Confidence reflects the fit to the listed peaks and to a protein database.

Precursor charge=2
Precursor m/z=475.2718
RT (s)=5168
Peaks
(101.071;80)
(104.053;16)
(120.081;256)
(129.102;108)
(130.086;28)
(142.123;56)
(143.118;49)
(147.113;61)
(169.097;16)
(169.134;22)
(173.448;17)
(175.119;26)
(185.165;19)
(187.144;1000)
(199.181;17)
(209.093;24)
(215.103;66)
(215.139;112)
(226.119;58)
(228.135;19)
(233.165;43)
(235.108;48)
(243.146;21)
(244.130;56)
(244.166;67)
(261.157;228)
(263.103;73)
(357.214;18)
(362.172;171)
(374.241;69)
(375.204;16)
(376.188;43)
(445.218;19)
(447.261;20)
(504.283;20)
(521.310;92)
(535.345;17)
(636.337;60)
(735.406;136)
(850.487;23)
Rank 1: TIVDFLNK [confident]
PTMs: none
Precursor error: +1.1 ppm
Species: Fusobacterium nucleatum
Measured neutral mass: 948.529 Da
Ions assigned: 147.113 y1; 261.157 y2; 374.241 y3; 521.310 y4; 636.337 y5; 735.406 y6; 215.139 b2; 129.102 y1-H2O; 130.086 y1-NH3; 243.146 y2-H2O; 244.130 y2-NH3; 357.214 y3-NH3; 504.283 y4-NH3; 187.144 a2; 215.103 int VD; 228.135 int LN; 235.108 int DF-CO; 263.103 int DF; 362.172 int VDF; 375.204 int FLN; 376.188 int DFL; 120.081 imm. F

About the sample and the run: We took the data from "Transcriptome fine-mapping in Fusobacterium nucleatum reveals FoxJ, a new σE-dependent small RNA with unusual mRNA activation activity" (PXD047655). The origin of the sample is Fusobacterium nucleatum subsp. nucleatum ATCC 23726. Gel band excision with in-gel trypsin digestion, or reduction/alkylation, acetone precipitation, Lys-C/trypsin digestion of total protein; nanoLC-MS/MS on Orbitrap Fusion ETD with EASY-nLC 1000; MaxQuant label-free quantification. Conditions of this sample: strain: ATCC 23726; material: cells; genome: NZ_CP028109.1. For digestion, trypsin was used. For these measurements the instrument was Orbitrap Fusion and fragmentation was done by HCD.